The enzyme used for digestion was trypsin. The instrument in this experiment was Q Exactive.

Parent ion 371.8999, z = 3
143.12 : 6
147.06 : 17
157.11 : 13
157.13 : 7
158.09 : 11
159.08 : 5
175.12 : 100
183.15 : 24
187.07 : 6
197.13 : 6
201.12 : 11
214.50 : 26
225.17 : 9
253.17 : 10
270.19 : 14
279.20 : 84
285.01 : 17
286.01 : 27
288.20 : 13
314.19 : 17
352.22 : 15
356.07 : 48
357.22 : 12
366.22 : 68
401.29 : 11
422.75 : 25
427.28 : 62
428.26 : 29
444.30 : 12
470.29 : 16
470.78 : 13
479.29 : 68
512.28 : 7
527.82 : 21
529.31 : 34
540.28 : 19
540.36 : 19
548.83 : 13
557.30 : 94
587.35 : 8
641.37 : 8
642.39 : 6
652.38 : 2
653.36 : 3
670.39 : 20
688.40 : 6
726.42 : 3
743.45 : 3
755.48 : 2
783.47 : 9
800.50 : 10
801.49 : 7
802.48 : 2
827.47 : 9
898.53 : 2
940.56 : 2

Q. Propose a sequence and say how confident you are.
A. RLTGEILRR - 99%

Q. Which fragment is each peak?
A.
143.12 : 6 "n/a"
147.06 : 17 "n/a"
157.11 : 13 "y1-H2O+"
157.13 : 7 "n/a"
158.09 : 11 "y1-NH3+"
159.08 : 5 "int TG"
175.12 : 100 "y1+"
183.15 : 24 "n/a"
187.07 : 6 "int GE"
197.13 : 6 "n/a"
201.12 : 11 "n/a"
214.50 : 26 "n/a"
225.17 : 9 "n/a"
253.17 : 10 "b2-NH3+"
270.19 : 14 "b2+"
279.20 : 84 "y4++"
285.01 : 17 "n/a"
286.01 : 27 "n/a"
288.20 : 13 "n/a"
314.19 : 17 "y2-NH3+"
352.22 : 15 "n/a"
356.07 : 48 "n/a"
357.22 : 12 "n/a"
366.22 : 68 "parent-NH3+++"
401.29 : 11 "n/a"
422.75 : 25 "y7++"
427.28 : 62 "y3-NH3+"
428.26 : 29 "b4+"
444.30 : 12 "y3+"
470.29 : 16 "b8++"
470.78 : 13 "y8-NH3++"
479.29 : 68 "y8++"
512.28 : 7 "n/a"
527.82 : 21 "n/a"
529.31 : 34 "a5+"
540.28 : 19 "b5-NH3+"
540.36 : 19 "y4-NH3+"
548.83 : 13 "n/a"
557.30 : 94 "b5+"
587.35 : 8 "n/a"
641.37 : 8 "n/a"
642.39 : 6 "n/a"
652.38 : 2 "b6-H2O+"
653.36 : 3 "b6-NH3+"
670.39 : 20 "b6+"
688.40 : 6 "n/a"
726.42 : 3 "y6-NH3+"
743.45 : 3 "y6+"
755.48 : 2 "a7+"
783.47 : 9 "b7+"
800.50 : 10 "n/a"
801.49 : 7 "n/a"
802.48 : 2 "n/a"
827.47 : 9 "y7-NH3+"
898.53 : 2 "n/a"
940.56 : 2 "y8-NH3+"

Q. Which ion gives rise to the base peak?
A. What appears at m/z 175.12 is y1+, namely the last residue (R), charge 1+.

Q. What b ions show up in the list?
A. b2, b4, b5, b6, b7 and b8.